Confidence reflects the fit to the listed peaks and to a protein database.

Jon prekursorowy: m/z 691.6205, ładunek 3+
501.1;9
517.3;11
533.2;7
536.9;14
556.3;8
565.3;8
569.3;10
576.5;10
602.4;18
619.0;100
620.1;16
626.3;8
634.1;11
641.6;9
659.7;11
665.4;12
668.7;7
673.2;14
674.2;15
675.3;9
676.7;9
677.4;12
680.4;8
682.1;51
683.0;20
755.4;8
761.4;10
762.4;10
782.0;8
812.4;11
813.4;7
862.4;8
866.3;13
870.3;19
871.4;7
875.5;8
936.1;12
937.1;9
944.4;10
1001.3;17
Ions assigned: 626.3 [y5], 755.4 [y6], 870.3 [y7], 1001.3 [y8], 501.1 [y8^2], 565.3 [y9^2], 862.4 [y15^2], 944.4 [b8], 536.9 [b9^2], 602.4 [b10^2], 659.7 [b11^2], 782.0 [b13^2], 871.4 [y7 iso1]
Assignment: WYHTGDIAQMDEDGFC[Carbamidomethyl]K [high]
Mods: carbamidomethylation on C16 | Calculated monoisotopic mass: 2071.8404 Da | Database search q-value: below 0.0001

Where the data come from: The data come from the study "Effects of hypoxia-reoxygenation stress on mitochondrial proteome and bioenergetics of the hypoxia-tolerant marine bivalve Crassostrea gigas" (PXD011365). The material is from Magallana gigas. Sample conditions: material: gill mitochondria; extract: phosphoprotein-enriched mitochondrial proteins. The protease used was trypsin. Fragmentation was carried out by CID. Fragment tolerance: 0.5 m/z.